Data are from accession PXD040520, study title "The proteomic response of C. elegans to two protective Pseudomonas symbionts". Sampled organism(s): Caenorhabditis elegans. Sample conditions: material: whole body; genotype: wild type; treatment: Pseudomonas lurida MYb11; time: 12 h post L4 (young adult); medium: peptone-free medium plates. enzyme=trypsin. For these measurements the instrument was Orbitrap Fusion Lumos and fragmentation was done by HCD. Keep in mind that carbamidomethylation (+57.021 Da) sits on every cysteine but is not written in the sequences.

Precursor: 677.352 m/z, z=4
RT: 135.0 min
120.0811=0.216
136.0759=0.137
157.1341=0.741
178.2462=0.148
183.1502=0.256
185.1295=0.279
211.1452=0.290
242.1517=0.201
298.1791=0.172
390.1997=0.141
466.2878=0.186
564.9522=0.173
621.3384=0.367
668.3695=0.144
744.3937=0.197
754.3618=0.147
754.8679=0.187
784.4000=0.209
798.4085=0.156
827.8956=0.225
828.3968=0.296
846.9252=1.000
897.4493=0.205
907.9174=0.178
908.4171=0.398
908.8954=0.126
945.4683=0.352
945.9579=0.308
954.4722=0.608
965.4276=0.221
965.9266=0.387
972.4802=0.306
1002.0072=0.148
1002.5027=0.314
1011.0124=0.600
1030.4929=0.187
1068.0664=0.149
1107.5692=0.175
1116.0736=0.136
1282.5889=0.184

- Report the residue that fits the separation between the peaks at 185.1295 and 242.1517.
  The observed gap, 57.0222, agrees with the residue mass of glycine (G), 57.0215.

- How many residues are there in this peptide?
  It contains 24 residues.

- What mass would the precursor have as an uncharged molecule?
  With 1.00728 as the proton mass, (m/z − 1.00728) × 4 = 2705.379 Da.

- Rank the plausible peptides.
    AIGFSPIINTPSLLHDHNEFLNEK 0.99

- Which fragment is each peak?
  846.9252: y(14)^2+
157.1341: a(2)
954.4722: y(16)^2+
1011.0124: y(17)^2+
945.4683: y(16)-H2O^2+
1002.5027: y(17)-NH3^2+
945.9579: y(16)-NH3^2+
211.1452: int PI
185.1295: b(2)
183.1502: int PI-CO
120.0811: imm(F)
897.4493: y(15)^2+
242.1517: b(3)
744.3937: y(19)^3+
1030.4929: y(8)
1282.5889: y(10)
1107.5692: y(19)-NH3^2+
564.9522: y(14)^3+
298.1791: int SPI
1002.0072: y(17)-H2O^2+
390.1997: y(3)
1116.0736: y(19)^2+

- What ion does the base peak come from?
  m/z 846.9252 = y(14)^2+; the last 14 residues (PSLLHDHNEFLNEK), charge 2+.